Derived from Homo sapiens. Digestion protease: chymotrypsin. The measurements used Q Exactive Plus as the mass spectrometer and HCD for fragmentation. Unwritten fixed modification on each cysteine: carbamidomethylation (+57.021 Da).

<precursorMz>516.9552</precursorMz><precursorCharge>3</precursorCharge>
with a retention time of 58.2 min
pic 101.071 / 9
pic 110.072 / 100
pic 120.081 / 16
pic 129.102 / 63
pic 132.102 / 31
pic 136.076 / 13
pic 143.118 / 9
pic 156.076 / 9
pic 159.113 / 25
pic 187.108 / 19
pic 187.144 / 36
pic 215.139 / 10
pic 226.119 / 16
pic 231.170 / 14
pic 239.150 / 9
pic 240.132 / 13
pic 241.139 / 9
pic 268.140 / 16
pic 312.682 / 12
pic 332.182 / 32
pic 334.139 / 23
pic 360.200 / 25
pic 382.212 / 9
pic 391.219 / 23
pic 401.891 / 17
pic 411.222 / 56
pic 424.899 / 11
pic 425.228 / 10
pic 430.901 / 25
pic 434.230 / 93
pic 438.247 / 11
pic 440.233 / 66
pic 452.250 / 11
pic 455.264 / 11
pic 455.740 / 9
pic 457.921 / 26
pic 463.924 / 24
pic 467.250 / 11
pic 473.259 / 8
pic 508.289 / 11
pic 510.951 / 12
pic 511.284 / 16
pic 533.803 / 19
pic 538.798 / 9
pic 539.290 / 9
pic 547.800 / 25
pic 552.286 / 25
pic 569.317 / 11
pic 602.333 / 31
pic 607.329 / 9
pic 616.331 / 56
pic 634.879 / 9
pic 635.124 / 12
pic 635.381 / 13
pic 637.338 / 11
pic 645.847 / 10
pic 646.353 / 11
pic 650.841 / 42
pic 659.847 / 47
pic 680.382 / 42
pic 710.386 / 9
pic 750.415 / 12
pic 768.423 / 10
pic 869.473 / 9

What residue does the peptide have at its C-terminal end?
Leucine or isoleucine, i.e. L/I.

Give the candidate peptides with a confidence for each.
(-17.03)-QRLGNKTEIAHSVL
Posterior probability: 99%

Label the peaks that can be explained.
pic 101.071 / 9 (imm. Q)
pic 110.072 / 100 (imm. H)
pic 120.081 / 16 (none)
pic 129.102 / 63 (none)
pic 132.102 / 31 (y1)
pic 136.076 / 13 (none)
pic 143.118 / 9 (none)
pic 156.076 / 9 (none)
pic 159.113 / 25 (int SV-CO)
pic 187.108 / 19 (int SV)
pic 187.144 / 36 (none)
pic 215.139 / 10 (none)
pic 226.119 / 16 (none)
pic 231.170 / 14 (y2)
pic 239.150 / 9 (none)
pic 240.132 / 13 (none)
pic 241.139 / 9 (none)
pic 268.140 / 16 (b2)
pic 312.682 / 12 (none)
pic 332.182 / 32 (b6-NH3++)
pic 334.139 / 23 (none)
pic 360.200 / 25 (none)
pic 382.212 / 9 (b7-H2O++)
pic 391.219 / 23 (b7++)
pic 401.891 / 17 (none)
pic 411.222 / 56 (none)
pic 424.899 / 11 (none)
pic 425.228 / 10 (none)
pic 430.901 / 25 (none)
pic 434.230 / 93 (none)
pic 438.247 / 11 (b4)
pic 440.233 / 66 (none)
pic 452.250 / 11 (none)
pic 455.264 / 11 (y4)
pic 455.740 / 9 (b8++)
pic 457.921 / 26 (none)
pic 463.924 / 24 (none)
pic 467.250 / 11 (none)
pic 473.259 / 8 (none)
pic 508.289 / 11 (y5-H2O)
pic 510.951 / 12 (precursor-H2O+++)
pic 511.284 / 16 (precursor-NH3+++)
pic 533.803 / 19 (none)
pic 538.798 / 9 (b10-H2O++)
pic 539.290 / 9 (b10-NH3++)
pic 547.800 / 25 (b10++)
pic 552.286 / 25 (b5)
pic 569.317 / 11 (none)
pic 602.333 / 31 (none)
pic 607.329 / 9 (b11-H2O++)
pic 616.331 / 56 (b11++)
pic 634.879 / 9 (none)
pic 635.124 / 12 (none)
pic 635.381 / 13 (none)
pic 637.338 / 11 (none)
pic 645.847 / 10 (none)
pic 646.353 / 11 (none)
pic 650.841 / 42 (b12-H2O++)
pic 659.847 / 47 (b12++)
pic 680.382 / 42 (b6)
pic 710.386 / 9 (none)
pic 750.415 / 12 (y7-H2O)
pic 768.423 / 10 (y7)
pic 869.473 / 9 (y8)